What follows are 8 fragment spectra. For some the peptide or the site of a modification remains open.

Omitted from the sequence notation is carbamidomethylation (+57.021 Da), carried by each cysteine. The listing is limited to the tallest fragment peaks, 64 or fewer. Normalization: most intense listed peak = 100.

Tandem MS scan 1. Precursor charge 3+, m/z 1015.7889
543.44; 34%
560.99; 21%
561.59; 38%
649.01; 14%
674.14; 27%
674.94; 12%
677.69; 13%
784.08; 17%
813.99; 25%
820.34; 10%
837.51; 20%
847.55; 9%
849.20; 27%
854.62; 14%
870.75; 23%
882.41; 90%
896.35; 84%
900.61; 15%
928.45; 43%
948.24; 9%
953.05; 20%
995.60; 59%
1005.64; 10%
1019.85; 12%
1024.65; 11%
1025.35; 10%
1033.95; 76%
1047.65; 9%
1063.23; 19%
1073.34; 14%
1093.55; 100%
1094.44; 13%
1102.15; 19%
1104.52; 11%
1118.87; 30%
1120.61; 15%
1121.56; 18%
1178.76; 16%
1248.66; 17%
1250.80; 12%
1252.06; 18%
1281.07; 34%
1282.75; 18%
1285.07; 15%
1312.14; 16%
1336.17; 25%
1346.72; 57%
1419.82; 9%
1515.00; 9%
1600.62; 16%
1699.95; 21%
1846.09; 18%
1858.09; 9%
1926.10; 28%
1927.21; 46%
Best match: LGSSS[Phospho]GLQGLLPSAAS[Phospho]LPEPADDDALM[Oxidation]TR (very low) / LGSS[Phospho]SGLQGLLPSAAS[Phospho]LPEPADDDALM[Oxidation]TR (very low) / LGS[Phospho]SSGLQGLLPSAAS[Phospho]LPEPADDDALM[Oxidation]TR (very low)
Identified fragments, assuming the first: y10(2+) = 560.99, y12(2+) = 674.14, y14(2+) = 813.99, y7 = 837.51, b10-98 = 882.41, y17(2+) = 928.45, b11-98 = 995.60, y9-18 = 1005.64, y19-18(2+) = 1024.65, y19(2+) = 1033.95, b21(2+) = 1047.65, b11 = 1093.55, b11 13C = 1094.44, y21(2+) = 1118.87, y10 = 1120.61, b14-98 = 1250.80, b26(2+) = 1312.14, y12 = 1346.72, b15 = 1419.82, b17 = 1699.95, b19 = 1926.10

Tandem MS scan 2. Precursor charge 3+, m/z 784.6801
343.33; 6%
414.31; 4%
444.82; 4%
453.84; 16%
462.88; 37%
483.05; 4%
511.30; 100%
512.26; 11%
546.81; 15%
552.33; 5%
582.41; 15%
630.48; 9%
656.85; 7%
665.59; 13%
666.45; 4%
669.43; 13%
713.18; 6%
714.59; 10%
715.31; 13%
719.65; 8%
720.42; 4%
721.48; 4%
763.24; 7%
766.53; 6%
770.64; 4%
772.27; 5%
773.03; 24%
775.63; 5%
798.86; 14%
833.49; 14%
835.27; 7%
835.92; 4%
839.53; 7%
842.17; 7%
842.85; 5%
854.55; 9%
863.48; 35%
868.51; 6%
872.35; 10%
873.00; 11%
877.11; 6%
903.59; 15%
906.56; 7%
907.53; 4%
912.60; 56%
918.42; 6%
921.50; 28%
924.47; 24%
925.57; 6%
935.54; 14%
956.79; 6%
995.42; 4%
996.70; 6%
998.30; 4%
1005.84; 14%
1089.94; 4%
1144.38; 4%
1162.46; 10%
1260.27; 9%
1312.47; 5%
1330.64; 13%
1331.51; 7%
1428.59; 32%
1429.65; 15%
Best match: [Gln->pyro-Glu]-QELESLRS[Phospho]SS[Phospho]PAPASSAPAPAR (low) / [Gln->pyro-Glu]-QELESLRSS[Phospho]S[Phospho]PAPASSAPAPAR (very low) / [Gln->pyro-Glu]-QELESLRS[Phospho]S[Phospho]SPAPASSAPAPAR (very low)
Identified fragments, assuming the first: y3 = 343.33, y4 = 414.31, y10(2+) = 462.88, y5 = 511.30, y5 13C = 512.26, y12(2+) = 546.81, b5-18 = 552.33, y6 = 582.41, y13(2+) or b11-98(2+) = 630.48, y7 = 669.43, b13-98(2+) or b12(2+) = 714.59, b13(2+) = 763.24, b14(2+) = 798.86, b15-18(2+) = 833.49, b7 = 839.53, b17-98(2+) = 872.35, y10-18 = 906.56, b17-18(2+) = 912.60, b17(2+) = 921.50, y10 = 924.47, y10 13C = 925.57, y18(2+) = 935.54, b19-98(2+) = 956.79, b19(2+) = 1005.84, b10-98 = 1162.46, b12-98 = 1330.64, b12-98 13C = 1331.51, b12 = 1428.59, b12 13C = 1429.65

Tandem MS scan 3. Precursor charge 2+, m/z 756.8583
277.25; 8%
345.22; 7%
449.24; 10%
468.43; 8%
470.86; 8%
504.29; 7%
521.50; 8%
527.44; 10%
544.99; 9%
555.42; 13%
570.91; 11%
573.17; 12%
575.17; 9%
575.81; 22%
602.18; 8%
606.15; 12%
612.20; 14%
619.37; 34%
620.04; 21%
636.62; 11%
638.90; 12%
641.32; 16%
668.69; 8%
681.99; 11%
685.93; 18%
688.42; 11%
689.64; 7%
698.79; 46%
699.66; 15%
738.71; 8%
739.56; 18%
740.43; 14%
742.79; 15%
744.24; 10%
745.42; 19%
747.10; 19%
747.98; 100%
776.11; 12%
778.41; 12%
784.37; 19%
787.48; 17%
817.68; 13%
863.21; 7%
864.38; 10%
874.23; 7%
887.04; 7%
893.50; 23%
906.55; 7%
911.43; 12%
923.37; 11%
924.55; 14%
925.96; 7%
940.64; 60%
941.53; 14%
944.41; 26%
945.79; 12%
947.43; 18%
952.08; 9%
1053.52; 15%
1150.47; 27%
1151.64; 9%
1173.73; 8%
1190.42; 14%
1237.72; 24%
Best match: GFASPLPTS[Phospho]AELSR (low) / GFASPLPT[Phospho]SAELSR (very low)
Identified fragments, assuming the first: b4-18 = 345.22, y8(2+) = 470.86, y4 = 504.29, b6-18 = 555.42, y12-98(2+) = 606.15, y11(2+) = 619.37, y7-98 = 745.42, precursor-18(2+) = 747.98, y8 = 940.64, y8 13C = 941.53, y9 = 1053.52, y11 = 1237.72

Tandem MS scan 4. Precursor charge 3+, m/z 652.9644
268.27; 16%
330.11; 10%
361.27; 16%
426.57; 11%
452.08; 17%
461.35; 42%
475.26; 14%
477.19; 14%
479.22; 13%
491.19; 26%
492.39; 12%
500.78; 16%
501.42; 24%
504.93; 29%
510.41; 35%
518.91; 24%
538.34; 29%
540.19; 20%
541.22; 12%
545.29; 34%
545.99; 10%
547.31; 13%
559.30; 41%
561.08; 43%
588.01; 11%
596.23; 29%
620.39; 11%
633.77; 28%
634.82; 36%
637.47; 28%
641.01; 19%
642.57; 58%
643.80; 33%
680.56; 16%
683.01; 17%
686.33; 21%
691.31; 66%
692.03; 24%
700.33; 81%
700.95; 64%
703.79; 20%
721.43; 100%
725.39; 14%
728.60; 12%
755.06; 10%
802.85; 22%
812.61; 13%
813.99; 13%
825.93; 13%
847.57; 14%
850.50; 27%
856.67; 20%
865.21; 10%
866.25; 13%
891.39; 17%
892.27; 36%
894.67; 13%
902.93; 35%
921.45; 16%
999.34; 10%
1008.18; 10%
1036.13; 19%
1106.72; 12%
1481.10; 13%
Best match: S[Phospho]PSSRPATTAAEYPSAQR (medium) / SPS[Phospho]SRPATTAAEYPSAQR (very low) / SPSS[Phospho]RPATTAAEYPSAQR (very low)
Identified fragments, assuming the first: y6(2+) = 361.27, y4 = 461.35, b10(2+) = 518.91, b11-18(2+) = 545.29, y10(2+) = 547.31, precursor-98(3+) = 620.39, y12(2+) = 633.77, b13-18(2+) = 691.31, b13(2+) = 700.33, y6 = 721.43, y7 = 850.50, b17(2+) = 892.27, y8 = 921.45

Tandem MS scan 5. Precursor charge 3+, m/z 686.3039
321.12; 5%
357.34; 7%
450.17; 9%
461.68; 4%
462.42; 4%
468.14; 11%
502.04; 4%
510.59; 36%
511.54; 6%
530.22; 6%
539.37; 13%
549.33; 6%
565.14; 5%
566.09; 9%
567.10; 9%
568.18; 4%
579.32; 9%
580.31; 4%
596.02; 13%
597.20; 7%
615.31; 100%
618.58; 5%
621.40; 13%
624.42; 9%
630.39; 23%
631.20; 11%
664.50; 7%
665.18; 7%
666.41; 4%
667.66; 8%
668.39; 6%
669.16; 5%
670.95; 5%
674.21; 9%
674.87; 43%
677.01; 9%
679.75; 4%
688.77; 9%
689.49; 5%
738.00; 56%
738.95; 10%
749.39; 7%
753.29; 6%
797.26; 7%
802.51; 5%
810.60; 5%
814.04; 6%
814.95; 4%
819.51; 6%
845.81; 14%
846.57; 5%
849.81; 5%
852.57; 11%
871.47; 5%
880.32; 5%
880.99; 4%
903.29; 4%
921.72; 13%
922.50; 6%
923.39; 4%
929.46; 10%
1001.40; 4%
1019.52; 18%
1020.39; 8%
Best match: QAS[Phospho]SEVSLRPTS[Phospho]SVFSSK (very low) / QAS[Phospho]SEVSLRPTSS[Phospho]VFSSK (very low) / QAS[Phospho]SEVSLRPTSSVFSS[Phospho]K (very low) / QAS[Phospho]SEVSLRPTSSVFS[Phospho]SK (very low)
Identified fragments, assuming the first: y3 = 321.12, y4-18 = 450.17, y4 = 468.14, y9(2+) = 510.59, y10-98(2+) = 539.37, b5-18 = 565.14, b5-17 = 566.09, y10-18(2+) = 579.32, y11-98(2+) = 596.02, b6-17 = 665.18, y12(2+) or y13-98(2+) = 688.77, y13(2+) = 738.00, y14-98(2+) = 753.29, y14(2+) = 802.51, y15(2+) = 845.81, y16-98(2+) = 880.32, y16(2+) = 929.46, y9 = 1019.52, y9 13C = 1020.39

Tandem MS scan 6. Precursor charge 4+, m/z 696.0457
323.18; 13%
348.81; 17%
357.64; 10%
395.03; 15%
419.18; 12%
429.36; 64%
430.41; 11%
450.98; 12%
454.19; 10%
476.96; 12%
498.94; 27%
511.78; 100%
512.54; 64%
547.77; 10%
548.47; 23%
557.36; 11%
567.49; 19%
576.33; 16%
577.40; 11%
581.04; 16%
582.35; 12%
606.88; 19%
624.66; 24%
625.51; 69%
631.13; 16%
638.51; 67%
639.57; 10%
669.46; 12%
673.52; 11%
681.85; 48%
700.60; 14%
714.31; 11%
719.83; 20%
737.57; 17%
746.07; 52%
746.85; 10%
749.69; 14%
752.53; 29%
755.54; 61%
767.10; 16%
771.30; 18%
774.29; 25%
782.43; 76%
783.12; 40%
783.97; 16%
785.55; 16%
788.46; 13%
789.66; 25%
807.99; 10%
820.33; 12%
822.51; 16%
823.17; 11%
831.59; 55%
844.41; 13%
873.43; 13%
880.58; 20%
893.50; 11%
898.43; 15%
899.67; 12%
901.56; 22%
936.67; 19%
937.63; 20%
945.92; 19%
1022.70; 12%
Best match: AGGHGGGGAERDPELES[Phospho]QGGASS[Phospho]KPQGK (low) / AGGHGGGGAERDPELES[Phospho]QGGAS[Phospho]SKPQGK (low) / AGGHGGGGAERDPELESQGGAS[Phospho]S[Phospho]KPQGK (very low)
Identified fragments, assuming the first: b4 = 323.18, b6-18 = 419.18, y4 = 429.36, y4 13C = 430.41, b11(2+) = 454.19, b12(2+) = 511.78, y5 = 557.36, b16(2+) = 746.07, y22(3+) = 782.43, y16-98(2+) or y15(2+) = 831.59, b18-98(2+) = 844.41, y16(2+) = 880.58, b18(2+) = 893.50, y10-98 = 898.43, b20-98(2+) = 901.56

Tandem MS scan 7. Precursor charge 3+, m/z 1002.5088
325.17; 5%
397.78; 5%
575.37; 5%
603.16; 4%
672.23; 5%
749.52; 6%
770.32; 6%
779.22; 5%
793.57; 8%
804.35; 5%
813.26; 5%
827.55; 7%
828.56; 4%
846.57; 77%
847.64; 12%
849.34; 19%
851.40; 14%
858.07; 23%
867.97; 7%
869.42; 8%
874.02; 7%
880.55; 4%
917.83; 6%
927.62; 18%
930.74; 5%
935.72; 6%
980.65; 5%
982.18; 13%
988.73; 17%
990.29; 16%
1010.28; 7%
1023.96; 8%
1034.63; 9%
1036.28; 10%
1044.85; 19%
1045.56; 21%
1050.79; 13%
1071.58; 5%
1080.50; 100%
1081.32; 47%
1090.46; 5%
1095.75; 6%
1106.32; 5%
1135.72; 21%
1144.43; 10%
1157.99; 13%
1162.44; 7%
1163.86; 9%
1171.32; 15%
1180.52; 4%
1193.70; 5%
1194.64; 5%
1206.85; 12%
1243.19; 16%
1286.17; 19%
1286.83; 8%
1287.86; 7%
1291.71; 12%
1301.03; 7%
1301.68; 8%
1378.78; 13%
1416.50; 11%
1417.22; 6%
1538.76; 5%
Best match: S[Phospho]PSSLLLQAGGAEPPAAATAFAAPGAVSFIR (medium) / SPSS[Phospho]LLLQAGGAEPPAAATAFAAPGAVSFIR (very low) / SPS[Phospho]SLLLQAGGAEPPAAATAFAAPGAVSFIR (very low)
Identified fragments, assuming the first: y7 = 749.52, y8 = 846.57, y8 13C = 847.64, b19-98(2+) = 851.40, y18(2+) = 858.07, y10 = 988.73, b10 = 1034.63, b22-18(2+) = 1036.28, y23(2+) = 1050.79, b23-18(2+) = 1071.58, b23(2+) or b24-98(2+) = 1080.50, y11 = 1135.72, b26-98(2+) = 1144.43, b25(2+) = 1157.99, y25(2+) = 1171.32, y12 = 1206.85, b28(2+) = 1286.17, b13 = 1291.71, y14 = 1378.78, b30(2+) = 1416.50, b16-18 = 1538.76

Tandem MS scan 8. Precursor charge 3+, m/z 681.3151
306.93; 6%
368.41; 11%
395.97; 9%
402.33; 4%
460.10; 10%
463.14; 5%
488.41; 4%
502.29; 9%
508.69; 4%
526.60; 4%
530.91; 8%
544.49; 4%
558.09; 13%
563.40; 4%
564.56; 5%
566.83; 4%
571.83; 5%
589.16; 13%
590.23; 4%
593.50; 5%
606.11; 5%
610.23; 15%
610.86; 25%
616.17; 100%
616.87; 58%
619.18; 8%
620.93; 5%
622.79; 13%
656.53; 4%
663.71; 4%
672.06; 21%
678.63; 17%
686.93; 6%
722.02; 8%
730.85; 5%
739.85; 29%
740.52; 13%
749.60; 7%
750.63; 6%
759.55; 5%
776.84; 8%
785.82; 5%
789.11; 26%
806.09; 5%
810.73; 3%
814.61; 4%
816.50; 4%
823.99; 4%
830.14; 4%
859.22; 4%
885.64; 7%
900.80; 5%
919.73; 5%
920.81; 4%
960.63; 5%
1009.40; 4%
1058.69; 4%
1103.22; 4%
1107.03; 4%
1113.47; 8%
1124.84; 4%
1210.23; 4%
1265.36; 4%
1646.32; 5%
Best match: RAAS[Phospho]PARQPVAAVSGSNS[Phospho]R (low) / RAAS[Phospho]PARQPVAAVSGS[Phospho]NSR (very low) / RAAS[Phospho]PARQPVAAVS[Phospho]GSNSR (very low)
Identified fragments, assuming the first: b4-98 = 368.41, b7(2+) or b11(3+) = 395.97, b8(2+) = 460.10, y5-98 = 502.29, b11-98(2+) = 544.49, b10(2+) = 558.09, y6-98 = 589.16, y6-98 13C = 590.23, b11(2+) = 593.50, b6-18 = 616.17, b13(2+) = 678.63, b14(2+) = 722.02, y15-98(2+) = 739.85, y14(2+) = 740.52, y8-98 = 759.55, y15(2+) = 789.11, b18-98(2+) = 885.64, y10-18 = 1009.40

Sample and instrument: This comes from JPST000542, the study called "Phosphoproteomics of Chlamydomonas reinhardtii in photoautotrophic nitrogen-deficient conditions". The sample: organism: Chlamydomonas reinhardtii; material: cells; genotype: tar1-1 mutant; medium: photoautotrophic, nitrogen-deficient, air with 5% CO2. Digestion enzyme: trypsin. Spectra were acquired on LTQ Orbitrap. Fragment tolerance: 0.5 m/z.